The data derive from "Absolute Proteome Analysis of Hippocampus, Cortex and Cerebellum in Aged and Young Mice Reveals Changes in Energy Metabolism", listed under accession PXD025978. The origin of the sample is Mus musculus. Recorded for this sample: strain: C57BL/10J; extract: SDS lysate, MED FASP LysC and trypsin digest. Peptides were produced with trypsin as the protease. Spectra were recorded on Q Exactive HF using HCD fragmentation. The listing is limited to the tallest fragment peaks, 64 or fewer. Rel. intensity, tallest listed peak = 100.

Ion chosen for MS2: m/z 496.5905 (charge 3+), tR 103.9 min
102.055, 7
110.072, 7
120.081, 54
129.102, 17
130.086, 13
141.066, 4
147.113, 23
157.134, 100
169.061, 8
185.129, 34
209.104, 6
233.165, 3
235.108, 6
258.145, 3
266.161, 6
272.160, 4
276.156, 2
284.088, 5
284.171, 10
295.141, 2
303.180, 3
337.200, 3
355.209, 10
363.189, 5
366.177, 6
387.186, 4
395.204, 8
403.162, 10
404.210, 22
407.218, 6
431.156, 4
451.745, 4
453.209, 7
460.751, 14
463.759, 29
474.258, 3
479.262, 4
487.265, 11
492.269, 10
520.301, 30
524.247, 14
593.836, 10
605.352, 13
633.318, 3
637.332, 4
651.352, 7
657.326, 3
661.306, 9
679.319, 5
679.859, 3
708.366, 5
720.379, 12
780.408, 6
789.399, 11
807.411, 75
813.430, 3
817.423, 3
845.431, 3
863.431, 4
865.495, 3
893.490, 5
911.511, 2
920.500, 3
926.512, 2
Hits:
#1 EGDFLLRFFSEK (99%)
PTMs: none
Molecular formula: C70H102N16O20
Error: +2.7 ppm
Cleavages seen: 10 of 11
Source protein: Calpain-1 catalytic subunit (Capn1, O35350)
Residues: 505-516
Precursor neutral mass: 1486.750 Da
Residues the ladder does not order: none
Fragment ions: 102.055: a1, 120.081: imm. F, 129.102: y1-H2O, 130.086: y1-NH3, 147.113: y1, 169.061: b2-H2O, 258.145: y2-H2O, 276.156: y2, 284.088: b3-H2O, 363.189: y3, 407.218: y6²⁺, 431.156: b4-H2O, 463.759: y7²⁺, 520.301: y8²⁺, 593.836: y9²⁺, 651.352: y10²⁺, 657.326: y5, 679.859: y11²⁺, 813.430: y6, 926.512: y7